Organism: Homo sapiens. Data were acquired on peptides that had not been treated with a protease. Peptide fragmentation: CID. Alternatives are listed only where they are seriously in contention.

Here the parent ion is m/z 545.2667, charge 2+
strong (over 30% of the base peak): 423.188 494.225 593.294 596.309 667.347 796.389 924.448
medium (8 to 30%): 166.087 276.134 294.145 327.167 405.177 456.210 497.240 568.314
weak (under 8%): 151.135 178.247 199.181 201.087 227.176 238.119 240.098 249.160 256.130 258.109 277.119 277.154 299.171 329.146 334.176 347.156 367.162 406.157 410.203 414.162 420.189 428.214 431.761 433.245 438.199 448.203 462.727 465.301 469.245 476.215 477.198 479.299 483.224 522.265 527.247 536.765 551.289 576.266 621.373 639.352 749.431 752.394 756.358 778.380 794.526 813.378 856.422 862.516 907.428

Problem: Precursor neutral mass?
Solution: Evaluating 2 × (m/z − 1.00728) gives 1088.519 Da.

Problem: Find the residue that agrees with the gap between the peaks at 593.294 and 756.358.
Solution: With a residue mass of 163.063, tyrosine (Y) matches the gap of 163.064.

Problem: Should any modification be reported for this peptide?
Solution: No, none to report.

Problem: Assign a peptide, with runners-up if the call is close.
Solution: IYGYVAEQF (near certain)

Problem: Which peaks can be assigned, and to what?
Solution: 596.31 b5, 494.23 y4, 667.35 b6, 924.45 b8, 423.19 y3, 593.29 y5, 796.39 b7, 497.24 b4, 294.15 y2, 405.18 y3-H2O, 568.31 a5, 276.13 y2-H2O, 166.09 y1, 469.25 a4, 477.20 y4-NH3, 329.15 internal-AEQ, 277.12 y2-NH3, 813.38 y7, 483.22 internal-YGYV, 476.22 y4-H2O, 240.10 internal-EQ-H2O, 428.21 internal-VAEQ, 406.16 y3-NH3, 639.35 a6, 334.18 b3, 277.15 b2, 249.16 a2, 756.36 y6, 258.11 internal-EQ, 201.09 internal-AE, 907.43 b8-NH3, 576.27 y5-NH3, 778.38 b7-H2O
Likely interfering peptide: ILLQGRLYL, charge 2, m/z 544.84; its peaks: 227.18 b2, 621.37 y5, 749.43 y6, 794.53 b7, 862.52 y7